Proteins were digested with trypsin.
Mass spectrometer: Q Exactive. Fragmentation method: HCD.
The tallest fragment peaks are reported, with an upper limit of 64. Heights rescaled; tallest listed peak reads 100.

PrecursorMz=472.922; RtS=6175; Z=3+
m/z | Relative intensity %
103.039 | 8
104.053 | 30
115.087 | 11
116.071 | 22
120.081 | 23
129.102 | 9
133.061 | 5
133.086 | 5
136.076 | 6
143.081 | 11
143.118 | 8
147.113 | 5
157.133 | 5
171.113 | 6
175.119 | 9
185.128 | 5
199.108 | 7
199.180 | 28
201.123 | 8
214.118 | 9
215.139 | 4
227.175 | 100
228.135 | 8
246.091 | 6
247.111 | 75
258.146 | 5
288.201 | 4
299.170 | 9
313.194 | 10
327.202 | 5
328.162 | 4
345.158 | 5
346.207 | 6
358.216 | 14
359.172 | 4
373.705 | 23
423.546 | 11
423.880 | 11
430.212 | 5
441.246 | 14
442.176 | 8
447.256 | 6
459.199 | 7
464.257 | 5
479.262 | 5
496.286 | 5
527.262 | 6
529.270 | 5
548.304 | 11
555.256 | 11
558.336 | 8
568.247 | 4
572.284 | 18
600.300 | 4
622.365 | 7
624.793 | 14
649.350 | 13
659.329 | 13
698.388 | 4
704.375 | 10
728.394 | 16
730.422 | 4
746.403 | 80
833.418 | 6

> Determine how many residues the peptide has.
Peptide length = 15 residues.

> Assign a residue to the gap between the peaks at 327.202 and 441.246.
The observed gap, 114.044, agrees with the residue mass of asparagine (N), 114.043.

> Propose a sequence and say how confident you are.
{"AAALNMVPTTTGAAK": "confident"}

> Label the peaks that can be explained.
imm(M) 104.05, a_2+ 115.09, y_1-H2O+ 129.10, b_2+ 143.08, y_1+ 147.11, y_2-NH3+ 201.12, b_3+ 214.12, int(ALN) 299.17, b_4+ 327.20, int(NMV) 345.16, y_4+ 346.21, int(LNM) 359.17, y_8++ 373.71, int(ALNM) 430.21, b_5+ 441.25, y_5+ 447.26, y_6+ 548.30, b_6-NH3+ 555.26, b_6+ 572.28, y_7+ 649.35, y_8-H2O+ 728.39, y_8+ 746.40

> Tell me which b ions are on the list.
b2, b3, b4, b5 and b6.

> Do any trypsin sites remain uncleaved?
None were missed.

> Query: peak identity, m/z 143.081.
That peak, m/z 143.081, is b_2+: the first 2 residues (AA), charge 1+.

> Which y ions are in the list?
y1, y4, y5, y6, y7 and y8.